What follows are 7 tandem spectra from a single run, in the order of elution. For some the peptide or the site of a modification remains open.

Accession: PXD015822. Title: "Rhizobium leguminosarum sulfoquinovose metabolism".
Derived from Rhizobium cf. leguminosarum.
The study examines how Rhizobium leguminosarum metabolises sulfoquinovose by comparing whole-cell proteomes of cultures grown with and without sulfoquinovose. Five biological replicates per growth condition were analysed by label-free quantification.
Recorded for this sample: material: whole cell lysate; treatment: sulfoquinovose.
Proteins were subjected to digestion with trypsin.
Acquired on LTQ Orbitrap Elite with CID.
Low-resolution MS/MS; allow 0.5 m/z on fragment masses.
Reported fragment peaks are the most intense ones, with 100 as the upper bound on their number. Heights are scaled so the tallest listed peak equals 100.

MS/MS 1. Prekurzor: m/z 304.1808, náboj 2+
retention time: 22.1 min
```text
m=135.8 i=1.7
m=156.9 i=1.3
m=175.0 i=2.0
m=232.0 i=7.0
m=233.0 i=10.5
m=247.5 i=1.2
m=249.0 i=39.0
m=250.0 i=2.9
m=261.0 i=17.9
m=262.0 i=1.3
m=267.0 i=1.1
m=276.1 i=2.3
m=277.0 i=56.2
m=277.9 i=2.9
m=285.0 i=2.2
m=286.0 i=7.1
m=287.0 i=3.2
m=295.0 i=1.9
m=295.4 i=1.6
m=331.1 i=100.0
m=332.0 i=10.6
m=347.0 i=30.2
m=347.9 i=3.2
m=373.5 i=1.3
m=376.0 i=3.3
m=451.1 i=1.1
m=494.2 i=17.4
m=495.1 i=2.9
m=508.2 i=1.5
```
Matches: no confident match

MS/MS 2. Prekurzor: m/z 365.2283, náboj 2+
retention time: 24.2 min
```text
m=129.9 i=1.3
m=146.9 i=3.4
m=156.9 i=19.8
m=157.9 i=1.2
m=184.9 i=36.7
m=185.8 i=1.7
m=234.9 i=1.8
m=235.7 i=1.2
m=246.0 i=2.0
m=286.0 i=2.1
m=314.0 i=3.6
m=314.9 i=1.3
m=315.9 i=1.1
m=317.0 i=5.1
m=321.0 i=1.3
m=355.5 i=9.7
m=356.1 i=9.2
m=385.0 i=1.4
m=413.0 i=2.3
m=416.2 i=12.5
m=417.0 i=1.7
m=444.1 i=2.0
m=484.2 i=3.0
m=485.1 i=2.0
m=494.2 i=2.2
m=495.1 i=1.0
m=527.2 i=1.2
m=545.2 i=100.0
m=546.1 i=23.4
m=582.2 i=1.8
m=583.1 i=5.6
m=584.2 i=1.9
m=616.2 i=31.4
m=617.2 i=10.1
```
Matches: {"LAEVAVK": 0.85, "LAEAVVK": 0.05}
More than one peptide fits the precursor and some of the fragments.
Marked peaks (first sequence): 146.9 y1 | 156.9 a2 | 184.9 b2 | 246.0 y2 | 286.0 a3 | 314.0 b3 | 317.0 y3 | 356.1 parent-H2O++ | 413.0 b4 | 416.2 y4 | 417.0 y4 isotope | 484.2 b5 | 545.2 y5 | 546.1 y5 isotope | 583.1 b6 | 584.2 b6 isotope | 616.2 y6 | 617.2 y6 isotope

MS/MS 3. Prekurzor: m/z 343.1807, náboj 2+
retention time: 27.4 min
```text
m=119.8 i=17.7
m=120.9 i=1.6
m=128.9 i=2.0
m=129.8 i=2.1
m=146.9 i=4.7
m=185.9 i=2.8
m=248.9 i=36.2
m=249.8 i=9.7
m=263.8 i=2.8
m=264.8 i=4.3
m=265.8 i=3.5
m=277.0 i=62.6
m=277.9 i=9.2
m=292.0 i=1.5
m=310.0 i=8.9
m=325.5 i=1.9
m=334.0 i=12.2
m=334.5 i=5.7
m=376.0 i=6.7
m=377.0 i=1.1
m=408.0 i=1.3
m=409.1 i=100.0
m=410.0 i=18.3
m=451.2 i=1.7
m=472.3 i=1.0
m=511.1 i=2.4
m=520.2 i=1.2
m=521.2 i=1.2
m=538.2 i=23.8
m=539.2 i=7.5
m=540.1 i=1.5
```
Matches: none found

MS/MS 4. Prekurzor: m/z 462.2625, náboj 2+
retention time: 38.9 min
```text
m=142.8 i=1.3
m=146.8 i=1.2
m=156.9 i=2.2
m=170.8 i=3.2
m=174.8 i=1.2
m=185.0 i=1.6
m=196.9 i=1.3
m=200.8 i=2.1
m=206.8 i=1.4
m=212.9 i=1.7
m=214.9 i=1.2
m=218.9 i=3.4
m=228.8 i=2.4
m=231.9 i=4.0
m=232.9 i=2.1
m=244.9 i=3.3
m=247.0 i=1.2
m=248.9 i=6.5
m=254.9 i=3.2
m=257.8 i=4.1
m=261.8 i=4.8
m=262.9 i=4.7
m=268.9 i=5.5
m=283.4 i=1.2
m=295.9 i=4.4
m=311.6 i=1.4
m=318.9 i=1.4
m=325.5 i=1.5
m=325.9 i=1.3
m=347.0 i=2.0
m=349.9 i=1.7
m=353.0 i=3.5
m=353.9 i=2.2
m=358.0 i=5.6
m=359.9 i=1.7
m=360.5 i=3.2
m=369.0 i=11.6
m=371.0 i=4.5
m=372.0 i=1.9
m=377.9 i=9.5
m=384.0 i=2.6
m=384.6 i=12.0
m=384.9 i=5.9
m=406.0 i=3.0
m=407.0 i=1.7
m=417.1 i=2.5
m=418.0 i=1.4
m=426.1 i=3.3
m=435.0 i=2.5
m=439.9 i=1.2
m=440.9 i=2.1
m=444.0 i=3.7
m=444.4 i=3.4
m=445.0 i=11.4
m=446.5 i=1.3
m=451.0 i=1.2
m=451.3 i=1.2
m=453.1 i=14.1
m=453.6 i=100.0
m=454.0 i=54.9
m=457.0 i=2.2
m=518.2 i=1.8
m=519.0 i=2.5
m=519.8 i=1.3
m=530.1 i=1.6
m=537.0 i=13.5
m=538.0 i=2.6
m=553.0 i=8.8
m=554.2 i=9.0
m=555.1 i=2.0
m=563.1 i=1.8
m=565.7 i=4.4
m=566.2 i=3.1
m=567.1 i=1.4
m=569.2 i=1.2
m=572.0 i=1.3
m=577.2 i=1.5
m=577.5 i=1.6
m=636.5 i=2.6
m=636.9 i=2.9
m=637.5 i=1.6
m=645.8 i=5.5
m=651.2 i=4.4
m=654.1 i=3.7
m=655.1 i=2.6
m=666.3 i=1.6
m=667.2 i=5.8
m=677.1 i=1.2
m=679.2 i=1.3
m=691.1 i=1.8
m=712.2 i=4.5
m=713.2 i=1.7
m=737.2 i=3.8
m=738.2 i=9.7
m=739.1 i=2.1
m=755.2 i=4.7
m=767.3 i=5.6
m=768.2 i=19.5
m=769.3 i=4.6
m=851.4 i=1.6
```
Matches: unknown

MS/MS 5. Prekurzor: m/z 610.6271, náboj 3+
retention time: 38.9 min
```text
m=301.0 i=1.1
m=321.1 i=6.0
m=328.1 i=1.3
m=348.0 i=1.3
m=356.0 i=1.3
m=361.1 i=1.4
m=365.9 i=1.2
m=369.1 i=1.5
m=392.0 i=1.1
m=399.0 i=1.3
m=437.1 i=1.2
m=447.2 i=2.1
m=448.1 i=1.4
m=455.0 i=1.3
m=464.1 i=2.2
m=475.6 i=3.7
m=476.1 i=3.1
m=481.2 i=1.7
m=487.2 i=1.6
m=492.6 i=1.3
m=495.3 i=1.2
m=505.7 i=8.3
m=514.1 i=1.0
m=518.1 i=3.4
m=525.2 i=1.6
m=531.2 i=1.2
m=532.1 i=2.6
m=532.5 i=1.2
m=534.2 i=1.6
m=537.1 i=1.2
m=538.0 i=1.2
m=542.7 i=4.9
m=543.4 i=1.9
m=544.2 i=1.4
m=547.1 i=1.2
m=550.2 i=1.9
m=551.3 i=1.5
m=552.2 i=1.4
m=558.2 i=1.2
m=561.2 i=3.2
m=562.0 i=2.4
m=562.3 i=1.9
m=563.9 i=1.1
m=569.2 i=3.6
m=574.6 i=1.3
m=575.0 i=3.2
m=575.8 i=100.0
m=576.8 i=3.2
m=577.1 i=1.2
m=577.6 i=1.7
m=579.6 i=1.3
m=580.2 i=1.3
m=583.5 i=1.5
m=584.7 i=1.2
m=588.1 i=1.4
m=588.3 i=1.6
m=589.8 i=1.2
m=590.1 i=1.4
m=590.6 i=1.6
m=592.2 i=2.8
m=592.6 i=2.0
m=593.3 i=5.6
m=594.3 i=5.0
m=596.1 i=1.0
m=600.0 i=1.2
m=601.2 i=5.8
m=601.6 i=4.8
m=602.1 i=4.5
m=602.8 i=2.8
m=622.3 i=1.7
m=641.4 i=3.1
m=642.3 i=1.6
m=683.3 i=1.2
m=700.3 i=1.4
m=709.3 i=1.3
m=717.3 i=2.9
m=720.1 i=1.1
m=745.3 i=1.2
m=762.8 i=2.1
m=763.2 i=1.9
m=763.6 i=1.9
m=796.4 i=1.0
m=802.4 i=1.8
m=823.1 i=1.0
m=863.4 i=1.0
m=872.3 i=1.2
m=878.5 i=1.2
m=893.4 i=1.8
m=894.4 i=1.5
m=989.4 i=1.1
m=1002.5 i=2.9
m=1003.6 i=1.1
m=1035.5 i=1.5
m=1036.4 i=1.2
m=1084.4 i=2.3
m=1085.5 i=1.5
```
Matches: no confident match

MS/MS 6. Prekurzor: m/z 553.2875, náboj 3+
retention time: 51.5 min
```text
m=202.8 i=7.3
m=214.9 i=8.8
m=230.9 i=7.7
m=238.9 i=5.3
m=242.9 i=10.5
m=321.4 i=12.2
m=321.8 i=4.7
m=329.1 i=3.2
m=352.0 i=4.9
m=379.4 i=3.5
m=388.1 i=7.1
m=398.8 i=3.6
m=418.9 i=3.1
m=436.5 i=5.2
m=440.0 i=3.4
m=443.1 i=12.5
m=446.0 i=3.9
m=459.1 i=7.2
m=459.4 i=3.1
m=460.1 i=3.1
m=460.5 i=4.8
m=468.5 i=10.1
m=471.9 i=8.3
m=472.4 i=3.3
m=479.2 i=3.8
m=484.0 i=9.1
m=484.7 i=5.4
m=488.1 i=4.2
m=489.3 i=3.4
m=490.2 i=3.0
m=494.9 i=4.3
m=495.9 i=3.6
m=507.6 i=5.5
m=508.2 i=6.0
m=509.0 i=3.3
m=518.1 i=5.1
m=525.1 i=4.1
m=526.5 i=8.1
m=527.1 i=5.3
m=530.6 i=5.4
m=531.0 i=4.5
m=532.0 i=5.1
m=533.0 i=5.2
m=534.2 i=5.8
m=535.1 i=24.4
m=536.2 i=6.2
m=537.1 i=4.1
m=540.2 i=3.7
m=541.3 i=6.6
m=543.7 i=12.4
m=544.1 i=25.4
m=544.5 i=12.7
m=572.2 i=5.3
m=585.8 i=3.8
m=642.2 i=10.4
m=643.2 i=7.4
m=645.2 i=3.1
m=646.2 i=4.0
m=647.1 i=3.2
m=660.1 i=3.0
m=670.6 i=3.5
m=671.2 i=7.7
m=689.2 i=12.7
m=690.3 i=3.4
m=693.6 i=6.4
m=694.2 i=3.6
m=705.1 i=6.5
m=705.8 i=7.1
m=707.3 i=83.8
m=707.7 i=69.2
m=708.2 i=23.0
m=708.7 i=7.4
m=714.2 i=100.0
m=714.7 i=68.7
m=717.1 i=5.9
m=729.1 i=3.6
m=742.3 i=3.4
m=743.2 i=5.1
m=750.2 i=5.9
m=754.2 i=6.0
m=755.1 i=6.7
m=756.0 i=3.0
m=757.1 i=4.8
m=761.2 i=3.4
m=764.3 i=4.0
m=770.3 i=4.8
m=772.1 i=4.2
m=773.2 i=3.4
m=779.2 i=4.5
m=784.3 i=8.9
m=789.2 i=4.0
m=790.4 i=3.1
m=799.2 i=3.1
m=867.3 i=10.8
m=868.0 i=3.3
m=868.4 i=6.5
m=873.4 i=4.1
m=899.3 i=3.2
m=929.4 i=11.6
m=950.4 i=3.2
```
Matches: none found

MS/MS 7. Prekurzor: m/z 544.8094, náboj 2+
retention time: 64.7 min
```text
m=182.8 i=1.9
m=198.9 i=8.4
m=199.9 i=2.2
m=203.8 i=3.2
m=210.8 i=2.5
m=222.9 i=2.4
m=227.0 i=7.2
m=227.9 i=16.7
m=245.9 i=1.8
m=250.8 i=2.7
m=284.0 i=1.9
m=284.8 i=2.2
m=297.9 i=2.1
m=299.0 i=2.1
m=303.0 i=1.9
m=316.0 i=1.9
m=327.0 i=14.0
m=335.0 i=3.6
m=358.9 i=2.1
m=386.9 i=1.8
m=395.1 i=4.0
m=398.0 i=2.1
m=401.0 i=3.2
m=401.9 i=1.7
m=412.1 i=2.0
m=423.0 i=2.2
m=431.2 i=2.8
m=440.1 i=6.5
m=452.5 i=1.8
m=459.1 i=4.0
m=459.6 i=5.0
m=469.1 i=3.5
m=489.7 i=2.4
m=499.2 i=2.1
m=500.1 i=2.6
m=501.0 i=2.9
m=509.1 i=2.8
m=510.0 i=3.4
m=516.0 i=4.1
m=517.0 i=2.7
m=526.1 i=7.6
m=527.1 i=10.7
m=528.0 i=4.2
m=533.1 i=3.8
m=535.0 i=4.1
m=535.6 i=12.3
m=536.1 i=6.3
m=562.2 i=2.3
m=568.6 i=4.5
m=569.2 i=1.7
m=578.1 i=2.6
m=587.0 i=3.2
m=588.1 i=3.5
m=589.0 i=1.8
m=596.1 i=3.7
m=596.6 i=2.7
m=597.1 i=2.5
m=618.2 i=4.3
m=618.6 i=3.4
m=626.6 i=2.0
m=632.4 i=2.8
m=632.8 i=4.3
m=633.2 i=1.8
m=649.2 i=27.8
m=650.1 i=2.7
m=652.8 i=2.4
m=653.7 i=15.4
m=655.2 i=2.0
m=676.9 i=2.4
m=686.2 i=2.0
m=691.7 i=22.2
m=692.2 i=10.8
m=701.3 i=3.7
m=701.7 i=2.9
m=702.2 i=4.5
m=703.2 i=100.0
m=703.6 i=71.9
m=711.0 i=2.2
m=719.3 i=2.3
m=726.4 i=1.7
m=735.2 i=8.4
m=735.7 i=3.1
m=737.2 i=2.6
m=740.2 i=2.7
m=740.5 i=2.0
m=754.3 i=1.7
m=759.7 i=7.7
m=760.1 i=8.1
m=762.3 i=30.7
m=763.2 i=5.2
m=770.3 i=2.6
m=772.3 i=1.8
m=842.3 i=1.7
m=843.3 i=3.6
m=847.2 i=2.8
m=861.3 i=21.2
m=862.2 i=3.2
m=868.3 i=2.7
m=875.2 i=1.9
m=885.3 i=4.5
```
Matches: {"LNVLSQVMGK": 0.75}
Marked peaks: 210.8 b2-NH3 | 227.9 b2 | 327.0 b3 | 335.0 y3 | 412.1 a4 | 440.1 b4 | 509.1 b5-H2O | 527.1 b5 | 528.0 b5 isotope | 535.6 parent-H2O++ | 562.2 y5 | 649.2 y6 | 650.1 y6 isotope | 655.2 b6 | 737.2 b7-NH3 | 754.3 b7 | 762.3 y7 | 763.2 y7 isotope | 843.3 y8-H2O | 861.3 y8 | 862.2 y8 isotope | 868.3 b8-NH3 | 885.3 b8